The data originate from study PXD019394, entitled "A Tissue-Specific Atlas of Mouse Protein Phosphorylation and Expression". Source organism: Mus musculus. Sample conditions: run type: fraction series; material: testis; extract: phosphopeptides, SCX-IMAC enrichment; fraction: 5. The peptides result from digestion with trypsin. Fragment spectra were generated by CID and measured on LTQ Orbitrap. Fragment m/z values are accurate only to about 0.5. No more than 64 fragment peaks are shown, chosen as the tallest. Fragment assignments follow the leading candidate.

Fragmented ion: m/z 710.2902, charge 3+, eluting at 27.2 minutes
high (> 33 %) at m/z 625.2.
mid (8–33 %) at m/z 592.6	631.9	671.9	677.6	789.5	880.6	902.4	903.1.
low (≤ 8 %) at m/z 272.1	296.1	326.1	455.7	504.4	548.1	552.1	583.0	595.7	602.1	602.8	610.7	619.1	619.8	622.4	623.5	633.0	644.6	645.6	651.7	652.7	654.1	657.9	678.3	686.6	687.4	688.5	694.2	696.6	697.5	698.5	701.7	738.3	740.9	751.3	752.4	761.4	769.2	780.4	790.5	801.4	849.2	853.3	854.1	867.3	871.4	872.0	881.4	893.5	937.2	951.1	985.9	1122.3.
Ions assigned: {"272.1": "y2", "504.4": "y8^2", "548.1": "y9^2", "631.9": "y11^2", "696.6": "y12^2", "789.5": "y14^2", "902.4": "y16^2", "985.9": "y17^2", "326.1": "b3", "867.3": "b8", "880.6": "b17-H3PO4^2", "625.2": "b13-H3PO4^2 or y17-H3PO4^3", "677.6": "p-H3PO4^3"}
Peptide candidates:
1) ASS(+79.97)PEGEEPASPQQSKS(+79.97)PR, 0.75
2) ASS(+79.97)PEGEEPASPQQS(+79.97)KSPR, 0.15
3) AS(+79.97)SPEGEEPASPQQSKS(+79.97)PR, 0.05
Neutral mass: 2127.849 Da